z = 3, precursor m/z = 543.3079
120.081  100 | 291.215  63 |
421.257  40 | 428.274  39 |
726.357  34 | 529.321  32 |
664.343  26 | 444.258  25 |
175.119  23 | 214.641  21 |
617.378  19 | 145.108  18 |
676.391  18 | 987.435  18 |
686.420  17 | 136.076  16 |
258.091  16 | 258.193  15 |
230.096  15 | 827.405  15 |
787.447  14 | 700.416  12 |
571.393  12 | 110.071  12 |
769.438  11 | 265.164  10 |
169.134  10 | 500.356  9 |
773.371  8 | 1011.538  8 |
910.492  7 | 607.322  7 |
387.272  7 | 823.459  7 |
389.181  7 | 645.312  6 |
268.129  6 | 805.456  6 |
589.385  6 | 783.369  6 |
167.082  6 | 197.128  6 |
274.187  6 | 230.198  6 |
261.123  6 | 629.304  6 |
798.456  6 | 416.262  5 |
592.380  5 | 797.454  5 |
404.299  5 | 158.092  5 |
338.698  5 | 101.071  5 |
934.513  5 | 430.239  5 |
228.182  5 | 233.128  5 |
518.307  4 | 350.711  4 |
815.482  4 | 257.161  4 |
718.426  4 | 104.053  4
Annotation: 291.22: y1 | 428.27: y2 | 214.64: y2++ | 529.32: y3 | 265.16: y3++ | 676.39: y4 | 338.70: y4++ | 823.46: y5 | 910.49: y6 | 1011.54: y7 | 258.19: b1 | 421.26: b2 | 518.31: b3 | 617.38: b4 | 718.43: b5 | 805.46: b6 | 274.19: y1-NH3 | 700.42: b5-H2O | 787.45: b6-H2O | 934.51: b7-H2O | 230.20: a1 | 589.39: a4 | 169.13: internal-PV-CO | 197.13: internal-PV | 233.13: internal-YP-CO | 261.12: internal-YP | 110.07: imm H | 120.08: imm F | 136.08: imm Y | 145.11: tag ion
Peptide call: [+144.1021]-LYPVTSFFTHK[+144.1021] (99%)
PTMs: an iTRAQ 4-plex tag on the N-terminus and an iTRAQ 4-plex tag on K11
Theoretical neutral mass: 1626.9013 Da
Precursor error: +0.3 ppm
Neutral mass: 1626.902 Da

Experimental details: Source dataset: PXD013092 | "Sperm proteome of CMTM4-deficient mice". Material from Mus musculus was analysed. The sample: material: sperm; itraq mix: Cmtm4 knockout and wild type. Proteins were subjected to digestion with trypsin. Instrument of acquisition: Q Exactive.